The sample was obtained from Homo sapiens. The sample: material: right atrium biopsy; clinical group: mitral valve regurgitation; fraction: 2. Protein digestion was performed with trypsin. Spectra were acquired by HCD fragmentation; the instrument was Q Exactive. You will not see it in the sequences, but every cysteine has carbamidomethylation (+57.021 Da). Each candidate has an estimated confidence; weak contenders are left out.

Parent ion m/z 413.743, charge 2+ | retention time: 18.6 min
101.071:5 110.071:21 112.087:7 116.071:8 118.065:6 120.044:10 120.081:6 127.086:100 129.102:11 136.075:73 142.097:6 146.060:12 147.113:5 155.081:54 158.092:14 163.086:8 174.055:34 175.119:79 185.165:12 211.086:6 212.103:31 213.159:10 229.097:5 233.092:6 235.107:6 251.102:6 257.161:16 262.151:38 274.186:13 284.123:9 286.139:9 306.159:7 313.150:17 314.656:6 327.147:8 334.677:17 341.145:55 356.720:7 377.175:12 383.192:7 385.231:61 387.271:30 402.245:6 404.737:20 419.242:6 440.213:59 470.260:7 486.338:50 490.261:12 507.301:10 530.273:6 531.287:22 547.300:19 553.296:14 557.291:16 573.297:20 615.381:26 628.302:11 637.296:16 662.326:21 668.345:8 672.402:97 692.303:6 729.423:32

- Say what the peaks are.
  - y1, 175.119
- y2, 274.186
- y3, 387.271
- y7²⁺, 385.231
- b3, 286.139
- b4, 383.192
- b5, 440.213
- b6, 553.296
- y1-NH3, 158.092
- y2-NH3, 257.161
- p-H2O²⁺, 404.737
- imm. R-NH3, 112.087

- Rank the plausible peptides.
  GDLPGLVR (95%)

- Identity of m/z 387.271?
  The peak at m/z 387.271 belongs to y3, i.e. the last 3 residues (LVR), charge 1+.

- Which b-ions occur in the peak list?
  b3, b4, b5 and b6.

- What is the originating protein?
  CB1 cannabinoid receptor-interacting protein 1 (CNRIP1, Q96F85), residues 2 to 9.

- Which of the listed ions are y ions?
  y1, y2, y3 and y7.